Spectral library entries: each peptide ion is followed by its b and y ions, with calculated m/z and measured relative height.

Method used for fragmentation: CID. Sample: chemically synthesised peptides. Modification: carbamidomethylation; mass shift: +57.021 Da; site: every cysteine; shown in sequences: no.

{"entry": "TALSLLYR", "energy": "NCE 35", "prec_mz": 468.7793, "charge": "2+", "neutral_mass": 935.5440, "peaks": {"173.092": [0.39, "b2"], "175.119": [0.05, "y1"], "286.176": [0.20, "b3"], "338.182": [0.31, "y2"], "373.208": [0.15, "b4"], "382.737": [0.29, "y6++"], "418.255": [0.01, "y7++"], "451.266": [0.55, "y3"], "486.292": [0.12, "b5"], "564.350": [0.30, "y4"], "599.376": [0.13, "b6"], "651.382": [0.79, "y5"], "762.440": [0.03, "b7"], "764.466": [1.00, "y6"], "835.504": [0.02, "y7"]}}

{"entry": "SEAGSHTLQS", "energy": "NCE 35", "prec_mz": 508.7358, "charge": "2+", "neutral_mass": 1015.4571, "peaks": {"217.082": [0.19, "b2"], "234.108": [0.06, "y2"], "288.119": [0.06, "b3"], "336.669": [0.06, "y6++"], "345.140": [0.02, "b4"], "347.193": [0.04, "y3"], "392.185": [0.06, "b8++"], "400.698": [0.11, "y8++"], "432.173": [0.04, "b5"], "448.240": [0.09, "y4"], "456.215": [1.00, "b9++"], "465.220": [0.20, "y9++"], "569.231": [0.06, "b6"], "585.299": [0.06, "y5"], "670.279": [0.04, "b7"], "672.331": [0.04, "y6"], "729.353": [0.09, "y7"], "783.363": [0.26, "b8"], "800.390": [0.17, "y8"], "911.422": [0.06, "b9"]}}

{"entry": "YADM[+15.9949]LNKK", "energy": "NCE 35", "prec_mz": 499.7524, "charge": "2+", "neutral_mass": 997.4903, "peaks": {"147.113": [0.07, "y1"], "235.108": [0.58, "b2"], "275.208": [0.12, "y2"], "325.189": [0.08, "y5++"], "350.135": [0.48, "b3"], "382.702": [0.77, "y6++"], "389.251": [0.21, "y3"], "418.221": [0.64, "y7++"], "426.700": [0.02, "b7++"], "502.335": [0.01, "y4"], "610.254": [0.10, "b5"], "649.370": [0.48, "y5"], "724.297": [0.10, "b6"], "764.397": [1.00, "y6"], "835.434": [0.22, "y7"], "852.392": [0.12, "b7"]}}

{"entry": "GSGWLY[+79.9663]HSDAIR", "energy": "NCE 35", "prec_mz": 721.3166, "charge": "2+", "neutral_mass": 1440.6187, "peaks": {"288.203": [0.04, "y2"], "359.240": [0.48, "y3"], "388.162": [0.08, "b4"], "471.197": [0.08, "y7++"], "474.267": [0.14, "y4"], "501.246": [0.11, "b5"], "527.740": [0.26, "y8++"], "542.200": [0.04, "b9++"], "561.299": [0.35, "y5"], "620.779": [0.30, "y9++"], "634.261": [0.03, "b11++"], "649.290": [0.69, "y10++"], "692.806": [0.19, "y11++"], "698.358": [0.81, "y6"], "744.275": [0.10, "b6"], "881.334": [0.22, "b7"], "941.388": [1.00, "y7"], "968.366": [0.08, "b8"], "1054.472": [0.59, "y8"], "1083.393": [0.44, "b9"], "1154.430": [0.10, "b10"], "1240.551": [0.01, "y9"], "1267.514": [0.24, "b11"], "1297.573": [0.01, "y10"]}}

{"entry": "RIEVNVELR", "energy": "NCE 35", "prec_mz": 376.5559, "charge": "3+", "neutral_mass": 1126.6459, "peaks": {"175.119": [0.08, "y1"], "200.121": [0.06, "b3++"], "209.126": [0.04, "y3++"], "249.655": [0.07, "b4++"], "258.661": [0.27, "y4++"], "270.192": [0.04, "b2"], "288.203": [0.68, "y2"], "306.677": [0.28, "b5++"], "315.682": [0.22, "y5++"], "356.211": [0.71, "b6++"], "365.216": [0.17, "y6++"], "399.235": [0.51, "b3"], "417.246": [1.00, "y3"], "420.732": [0.16, "b7++"], "477.274": [0.03, "b8++"], "498.303": [0.32, "b4"], "516.314": [0.46, "y4"], "612.346": [0.49, "b5"], "630.357": [0.06, "y5"], "711.415": [0.05, "b6"]}}